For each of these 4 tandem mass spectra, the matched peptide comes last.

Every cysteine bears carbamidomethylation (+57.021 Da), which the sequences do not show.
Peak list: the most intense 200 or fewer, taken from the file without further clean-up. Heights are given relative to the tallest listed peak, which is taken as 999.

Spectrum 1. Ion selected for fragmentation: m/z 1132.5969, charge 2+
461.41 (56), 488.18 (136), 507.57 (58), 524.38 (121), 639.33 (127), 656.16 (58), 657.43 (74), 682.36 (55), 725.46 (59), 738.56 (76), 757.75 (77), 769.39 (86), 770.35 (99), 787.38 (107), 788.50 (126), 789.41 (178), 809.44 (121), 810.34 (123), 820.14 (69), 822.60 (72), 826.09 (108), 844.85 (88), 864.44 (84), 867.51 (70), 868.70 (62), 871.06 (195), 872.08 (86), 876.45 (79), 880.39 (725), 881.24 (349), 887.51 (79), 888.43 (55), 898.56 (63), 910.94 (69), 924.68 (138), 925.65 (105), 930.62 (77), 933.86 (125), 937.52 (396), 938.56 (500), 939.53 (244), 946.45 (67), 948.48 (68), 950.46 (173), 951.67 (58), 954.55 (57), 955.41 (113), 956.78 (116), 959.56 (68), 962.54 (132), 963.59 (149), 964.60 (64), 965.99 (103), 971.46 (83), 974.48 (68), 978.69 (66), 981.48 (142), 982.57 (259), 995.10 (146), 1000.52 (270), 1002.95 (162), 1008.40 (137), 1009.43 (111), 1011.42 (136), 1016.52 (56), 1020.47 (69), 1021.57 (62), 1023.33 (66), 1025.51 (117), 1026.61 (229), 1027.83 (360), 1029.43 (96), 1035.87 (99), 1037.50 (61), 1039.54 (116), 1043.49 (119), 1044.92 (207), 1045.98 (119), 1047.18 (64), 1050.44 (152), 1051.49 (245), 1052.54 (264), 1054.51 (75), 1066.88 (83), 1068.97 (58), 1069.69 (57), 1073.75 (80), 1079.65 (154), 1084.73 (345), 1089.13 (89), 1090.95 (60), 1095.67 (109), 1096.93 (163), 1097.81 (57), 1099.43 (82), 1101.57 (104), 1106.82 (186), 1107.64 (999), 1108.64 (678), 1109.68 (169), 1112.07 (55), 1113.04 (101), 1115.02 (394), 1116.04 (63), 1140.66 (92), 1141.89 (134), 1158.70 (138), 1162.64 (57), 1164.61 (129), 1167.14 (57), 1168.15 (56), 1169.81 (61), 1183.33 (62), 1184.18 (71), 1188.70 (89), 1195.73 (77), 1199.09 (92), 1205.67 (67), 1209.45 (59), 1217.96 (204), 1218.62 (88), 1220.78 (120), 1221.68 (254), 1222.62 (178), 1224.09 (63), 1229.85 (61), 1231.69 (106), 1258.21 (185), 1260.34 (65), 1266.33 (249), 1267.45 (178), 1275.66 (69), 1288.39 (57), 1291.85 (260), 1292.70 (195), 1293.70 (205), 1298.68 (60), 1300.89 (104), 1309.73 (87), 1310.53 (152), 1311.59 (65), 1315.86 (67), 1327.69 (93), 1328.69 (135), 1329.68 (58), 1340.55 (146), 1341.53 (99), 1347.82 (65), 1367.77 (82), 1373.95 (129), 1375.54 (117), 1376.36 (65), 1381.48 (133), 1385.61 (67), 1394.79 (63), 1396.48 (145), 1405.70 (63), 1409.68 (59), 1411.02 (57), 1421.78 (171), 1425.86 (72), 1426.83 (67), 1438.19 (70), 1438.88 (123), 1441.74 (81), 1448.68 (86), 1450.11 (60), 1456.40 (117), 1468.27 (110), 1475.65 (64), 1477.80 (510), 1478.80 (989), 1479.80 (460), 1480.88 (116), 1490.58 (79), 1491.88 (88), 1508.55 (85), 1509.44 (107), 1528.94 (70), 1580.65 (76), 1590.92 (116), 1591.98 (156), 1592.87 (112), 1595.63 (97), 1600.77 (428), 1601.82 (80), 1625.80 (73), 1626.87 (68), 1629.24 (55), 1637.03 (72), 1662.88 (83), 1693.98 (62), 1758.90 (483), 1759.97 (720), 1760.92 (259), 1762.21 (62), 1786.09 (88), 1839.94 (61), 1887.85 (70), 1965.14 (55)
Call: FEAGTPAIGEAIGLGAAVDYLTK 99%
Modified residues: none; Formula: C103H162N24O33; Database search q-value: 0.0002; Order not fixed by the main ion series: F1-T5, P6-A7, G9-E10, G13-L14, Y20-K23
Fragment matches:
488.18,b5-H2O
524.38,y4
639.33,y5
738.56,y6
769.39,b8-H2O
787.38,b8
809.44,y7
880.39,y8
881.24,y8 isotope
937.52,y9
955.41,b10-H2O
1016.52,a11
1107.64,y11
1108.64,y11 isotope
1220.78,y12
1291.85,y13
1292.70,y13 isotope
1309.73,b14-H2O
1327.69,b14
1477.80,y15
1590.92,y16
1625.80,b18
1626.87,b18 isotope
1758.90,y18

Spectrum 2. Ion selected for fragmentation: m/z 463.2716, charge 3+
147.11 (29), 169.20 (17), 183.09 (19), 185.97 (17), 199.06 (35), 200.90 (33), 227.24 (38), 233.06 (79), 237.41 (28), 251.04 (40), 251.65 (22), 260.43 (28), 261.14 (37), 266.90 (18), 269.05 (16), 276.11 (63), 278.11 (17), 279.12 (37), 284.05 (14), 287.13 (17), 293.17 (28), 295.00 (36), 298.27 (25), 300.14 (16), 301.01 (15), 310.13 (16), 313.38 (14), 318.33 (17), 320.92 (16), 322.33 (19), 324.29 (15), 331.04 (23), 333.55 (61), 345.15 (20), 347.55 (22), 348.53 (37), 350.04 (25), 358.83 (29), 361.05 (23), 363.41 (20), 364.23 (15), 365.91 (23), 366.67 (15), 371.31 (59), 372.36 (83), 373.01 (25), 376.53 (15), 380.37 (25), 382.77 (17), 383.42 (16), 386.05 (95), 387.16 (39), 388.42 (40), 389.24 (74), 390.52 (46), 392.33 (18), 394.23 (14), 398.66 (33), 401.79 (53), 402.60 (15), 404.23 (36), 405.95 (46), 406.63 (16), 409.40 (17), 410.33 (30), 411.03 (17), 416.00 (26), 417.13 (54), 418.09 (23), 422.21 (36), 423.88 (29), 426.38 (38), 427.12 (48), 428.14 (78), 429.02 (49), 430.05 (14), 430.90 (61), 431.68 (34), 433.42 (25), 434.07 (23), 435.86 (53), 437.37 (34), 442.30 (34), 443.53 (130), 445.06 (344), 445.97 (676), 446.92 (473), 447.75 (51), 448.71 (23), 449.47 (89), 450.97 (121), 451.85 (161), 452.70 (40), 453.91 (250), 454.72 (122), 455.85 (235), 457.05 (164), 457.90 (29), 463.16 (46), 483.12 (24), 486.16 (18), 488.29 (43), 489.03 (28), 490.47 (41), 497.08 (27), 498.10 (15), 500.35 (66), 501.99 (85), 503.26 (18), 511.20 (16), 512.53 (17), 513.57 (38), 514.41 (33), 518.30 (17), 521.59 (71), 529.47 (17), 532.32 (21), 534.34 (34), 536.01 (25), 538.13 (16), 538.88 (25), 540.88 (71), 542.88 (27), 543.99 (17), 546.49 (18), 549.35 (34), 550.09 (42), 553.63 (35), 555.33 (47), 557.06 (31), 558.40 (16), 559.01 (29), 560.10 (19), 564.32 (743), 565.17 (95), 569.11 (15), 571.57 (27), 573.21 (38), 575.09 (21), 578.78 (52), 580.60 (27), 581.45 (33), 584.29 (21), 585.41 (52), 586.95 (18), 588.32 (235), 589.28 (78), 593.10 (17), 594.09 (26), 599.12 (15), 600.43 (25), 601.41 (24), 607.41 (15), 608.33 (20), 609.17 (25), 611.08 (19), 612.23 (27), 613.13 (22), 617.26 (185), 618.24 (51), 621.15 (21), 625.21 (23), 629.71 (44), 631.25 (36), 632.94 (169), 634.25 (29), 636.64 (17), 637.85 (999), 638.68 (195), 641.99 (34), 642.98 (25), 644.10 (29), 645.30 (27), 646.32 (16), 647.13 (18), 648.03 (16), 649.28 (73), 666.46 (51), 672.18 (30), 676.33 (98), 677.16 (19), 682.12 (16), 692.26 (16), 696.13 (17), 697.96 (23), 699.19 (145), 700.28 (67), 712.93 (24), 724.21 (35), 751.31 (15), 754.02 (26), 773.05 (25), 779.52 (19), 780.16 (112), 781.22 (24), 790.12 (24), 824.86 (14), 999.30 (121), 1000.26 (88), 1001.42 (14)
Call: IFKPWVDIIEK 99%
Modified residues: none; Formula: C69H106N14O16; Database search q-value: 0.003; Order not fixed by the main ion series: K3-P4, I8-K11
Fragment matches:
386.05,b6++
443.53,b7++
451.85,y7++
501.99,y4
564.32,y9++
617.26,y5
618.24,y5 isotope
637.85,y10++
672.18,b5
699.19,y6-NH3
700.28,y6-NH3 isotope
999.30,y8 or b8

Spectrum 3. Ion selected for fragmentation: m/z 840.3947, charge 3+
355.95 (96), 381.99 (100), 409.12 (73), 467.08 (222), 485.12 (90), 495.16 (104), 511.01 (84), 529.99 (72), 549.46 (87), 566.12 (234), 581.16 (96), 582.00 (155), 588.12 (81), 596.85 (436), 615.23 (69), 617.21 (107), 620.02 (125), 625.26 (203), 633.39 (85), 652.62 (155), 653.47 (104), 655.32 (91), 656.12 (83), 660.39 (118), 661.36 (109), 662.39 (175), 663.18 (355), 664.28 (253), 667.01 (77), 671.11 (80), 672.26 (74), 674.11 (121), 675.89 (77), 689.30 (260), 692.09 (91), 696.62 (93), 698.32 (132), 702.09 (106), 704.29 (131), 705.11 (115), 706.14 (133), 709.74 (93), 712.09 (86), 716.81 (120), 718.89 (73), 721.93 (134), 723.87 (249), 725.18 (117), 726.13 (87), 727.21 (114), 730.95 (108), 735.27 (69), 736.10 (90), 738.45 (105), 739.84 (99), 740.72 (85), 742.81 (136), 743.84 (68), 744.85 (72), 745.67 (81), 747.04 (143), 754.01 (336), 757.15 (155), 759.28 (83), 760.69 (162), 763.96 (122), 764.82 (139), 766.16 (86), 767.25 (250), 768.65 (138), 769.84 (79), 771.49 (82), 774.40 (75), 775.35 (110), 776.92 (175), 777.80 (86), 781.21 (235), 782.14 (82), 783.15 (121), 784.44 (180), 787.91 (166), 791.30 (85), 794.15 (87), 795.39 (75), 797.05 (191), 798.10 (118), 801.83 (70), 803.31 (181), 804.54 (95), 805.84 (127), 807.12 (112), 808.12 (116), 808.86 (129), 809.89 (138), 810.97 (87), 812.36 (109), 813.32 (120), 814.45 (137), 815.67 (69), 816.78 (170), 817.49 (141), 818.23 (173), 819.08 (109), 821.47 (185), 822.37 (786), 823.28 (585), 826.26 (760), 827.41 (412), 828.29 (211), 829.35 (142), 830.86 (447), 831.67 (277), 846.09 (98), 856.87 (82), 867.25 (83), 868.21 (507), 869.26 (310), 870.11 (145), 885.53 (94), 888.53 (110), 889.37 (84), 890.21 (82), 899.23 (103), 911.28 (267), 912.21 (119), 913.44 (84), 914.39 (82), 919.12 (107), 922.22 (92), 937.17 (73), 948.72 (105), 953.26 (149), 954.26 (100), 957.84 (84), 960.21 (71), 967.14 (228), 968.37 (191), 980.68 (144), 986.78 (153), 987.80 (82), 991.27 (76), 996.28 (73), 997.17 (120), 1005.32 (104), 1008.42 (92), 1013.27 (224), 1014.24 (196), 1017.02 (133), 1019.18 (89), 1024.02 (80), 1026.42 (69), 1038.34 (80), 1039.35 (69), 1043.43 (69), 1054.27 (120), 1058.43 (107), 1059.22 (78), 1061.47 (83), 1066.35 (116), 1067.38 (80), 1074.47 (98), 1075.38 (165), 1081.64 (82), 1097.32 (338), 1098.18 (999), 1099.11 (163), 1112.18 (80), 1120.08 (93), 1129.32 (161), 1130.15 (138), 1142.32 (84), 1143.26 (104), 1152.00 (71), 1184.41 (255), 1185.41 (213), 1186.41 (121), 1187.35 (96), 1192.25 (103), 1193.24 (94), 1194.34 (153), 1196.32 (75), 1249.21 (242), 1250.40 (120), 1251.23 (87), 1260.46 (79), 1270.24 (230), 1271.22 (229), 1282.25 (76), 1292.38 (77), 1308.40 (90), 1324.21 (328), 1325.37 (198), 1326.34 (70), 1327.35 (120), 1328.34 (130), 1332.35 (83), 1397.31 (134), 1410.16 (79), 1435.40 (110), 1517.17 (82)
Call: VVGDPFQNGVEQGPQVSDEQFDK 99%
Modified residues: none; Formula: C109H163N29O40; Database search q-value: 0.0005; Order not fixed by the main ion series: V1-P5, Q7-G9, P14-Q15, D18-Q20, D22-K23
Fragment matches:
409.12,y3
596.85,y10++
615.23,b6
625.26,y11++
689.30,y12++
754.01,y13++
781.21,y6
782.14,y6 isotope
803.31,y14++
826.26,b16++
868.21,y7
869.26,y7 isotope
967.14,y8
996.28,b10-NH3
1013.27,b10
1026.42,y18++
1129.32,b21++
1142.32,b11
1152.00,y21-H2O++
1192.25,y10
1193.24,y10 isotope
1249.21,y11
1250.40,y11 isotope
1327.35,b13

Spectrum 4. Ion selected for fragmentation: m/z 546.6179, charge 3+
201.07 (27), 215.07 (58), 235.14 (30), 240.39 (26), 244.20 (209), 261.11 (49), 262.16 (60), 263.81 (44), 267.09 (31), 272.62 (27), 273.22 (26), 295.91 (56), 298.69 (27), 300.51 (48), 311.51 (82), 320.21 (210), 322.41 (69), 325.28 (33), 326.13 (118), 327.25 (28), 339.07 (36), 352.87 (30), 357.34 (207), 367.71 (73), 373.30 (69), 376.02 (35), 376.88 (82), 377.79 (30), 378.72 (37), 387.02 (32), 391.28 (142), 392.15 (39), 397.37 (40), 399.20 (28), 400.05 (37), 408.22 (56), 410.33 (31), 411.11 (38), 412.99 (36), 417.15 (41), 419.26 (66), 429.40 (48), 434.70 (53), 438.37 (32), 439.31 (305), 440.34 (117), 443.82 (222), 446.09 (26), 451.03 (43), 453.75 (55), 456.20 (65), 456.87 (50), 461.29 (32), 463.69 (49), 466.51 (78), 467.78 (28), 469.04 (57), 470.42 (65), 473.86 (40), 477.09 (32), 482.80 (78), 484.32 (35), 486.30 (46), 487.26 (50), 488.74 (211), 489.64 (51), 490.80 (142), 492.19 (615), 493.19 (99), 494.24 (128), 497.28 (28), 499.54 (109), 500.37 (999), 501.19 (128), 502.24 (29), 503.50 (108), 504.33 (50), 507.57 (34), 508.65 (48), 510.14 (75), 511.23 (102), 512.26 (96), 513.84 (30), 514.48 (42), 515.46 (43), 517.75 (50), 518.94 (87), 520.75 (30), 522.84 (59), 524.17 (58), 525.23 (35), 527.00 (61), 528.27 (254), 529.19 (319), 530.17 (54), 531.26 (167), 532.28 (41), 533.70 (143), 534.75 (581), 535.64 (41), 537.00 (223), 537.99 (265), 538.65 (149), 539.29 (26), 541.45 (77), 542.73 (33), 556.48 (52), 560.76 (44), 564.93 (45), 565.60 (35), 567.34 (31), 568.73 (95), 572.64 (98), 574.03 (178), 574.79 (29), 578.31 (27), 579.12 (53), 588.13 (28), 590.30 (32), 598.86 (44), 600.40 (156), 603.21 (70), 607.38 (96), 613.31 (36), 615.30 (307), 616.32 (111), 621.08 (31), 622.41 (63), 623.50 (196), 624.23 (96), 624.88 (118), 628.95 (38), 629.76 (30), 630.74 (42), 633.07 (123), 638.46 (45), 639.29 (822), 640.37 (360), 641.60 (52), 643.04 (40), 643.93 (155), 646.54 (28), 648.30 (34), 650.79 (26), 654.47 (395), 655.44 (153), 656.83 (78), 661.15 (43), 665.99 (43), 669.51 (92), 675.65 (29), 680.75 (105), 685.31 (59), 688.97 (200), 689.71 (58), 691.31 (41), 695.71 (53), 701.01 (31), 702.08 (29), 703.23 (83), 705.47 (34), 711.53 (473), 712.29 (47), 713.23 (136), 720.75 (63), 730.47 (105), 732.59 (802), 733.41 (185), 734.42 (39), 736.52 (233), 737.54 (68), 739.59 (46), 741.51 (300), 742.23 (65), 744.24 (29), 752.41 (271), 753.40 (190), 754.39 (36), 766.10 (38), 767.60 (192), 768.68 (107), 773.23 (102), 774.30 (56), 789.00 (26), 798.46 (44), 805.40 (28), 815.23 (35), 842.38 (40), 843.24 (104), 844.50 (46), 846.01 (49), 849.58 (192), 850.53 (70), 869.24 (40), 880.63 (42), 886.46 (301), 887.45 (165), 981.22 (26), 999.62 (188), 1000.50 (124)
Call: GVSEEISAILFTESR 99%
Modified residues: none; Formula: C71H116N18O26; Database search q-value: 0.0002; Order not fixed by the main ion series: G1-V2, S3-E5, S7-I9
Fragment matches:
244.20,b3 or y2-H2O
262.16,y2
376.88,y6++
391.28,y3
392.15,y3 isotope
443.82,b9++
492.19,y4
493.19,y4 isotope
500.37,b10++
568.73,y10++
574.03,b11++
615.30,b6
616.32,b6 isotope
639.29,y5
640.37,y5 isotope
688.97,b13++ or y12-H2O++
732.59,b14++
741.51,y13++
752.41,y6
886.46,b9
887.45,b9 isotope
999.62,b10
1000.50,b10 isotope

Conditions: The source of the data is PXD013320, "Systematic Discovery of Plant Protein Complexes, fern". Sample species: Ceratopteris richardii. Frozen fronds powdered, extracted in Tris/NaCl/NP40 buffer, fractionated by SEC (BioSep SEC-s4000), SP3 bead digestion with trypsin, C18 desalting, Orbitrap Fusion data-dependent CID, 75 min gradient. The proteins had been digested by trypsin. Which instrument? Orbitrap Fusion. Fragments were measured at unit resolution, so match them within 0.5 m/z.